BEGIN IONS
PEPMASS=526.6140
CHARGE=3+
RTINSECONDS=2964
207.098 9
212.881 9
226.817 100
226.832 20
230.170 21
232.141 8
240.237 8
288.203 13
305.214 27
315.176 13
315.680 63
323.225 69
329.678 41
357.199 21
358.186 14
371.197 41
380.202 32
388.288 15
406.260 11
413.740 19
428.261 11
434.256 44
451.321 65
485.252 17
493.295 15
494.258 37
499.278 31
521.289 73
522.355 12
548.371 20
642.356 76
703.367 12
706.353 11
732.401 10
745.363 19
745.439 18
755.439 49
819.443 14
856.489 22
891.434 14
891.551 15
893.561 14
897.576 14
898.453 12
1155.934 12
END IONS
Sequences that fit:
* (tmtpro)-ESHTIDVLM(ox)GR - 0.99
Calculated mass: 1576.8204 Da
Precursor mass error: -0.1 ppm
Cleavages seen: 7 of 10
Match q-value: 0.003
Observed mass: 1576.820 Da
What each peak is: y(2) (232.141); y(6) (706.353); y(7) (819.443); b(1) (434.256); b(2) (521.289); b(3)++ (329.678); b(4)++ (380.202); b(6)++ (494.258); y(3)-CH4SO (315.176); y(4)-CH4SO (428.261); y(6)-CH4SO (642.356); y(7)-CH4SO (755.439); y(8)-CH4SO (856.489); b(4)-H2O++ (371.197); b(6)-H2O++ (485.252); a(1) (406.260); a(2) (493.295); intact tag (305.214)

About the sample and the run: For digestion, trypsin was used. The spectra were recorded on Orbitrap Fusion Lumos.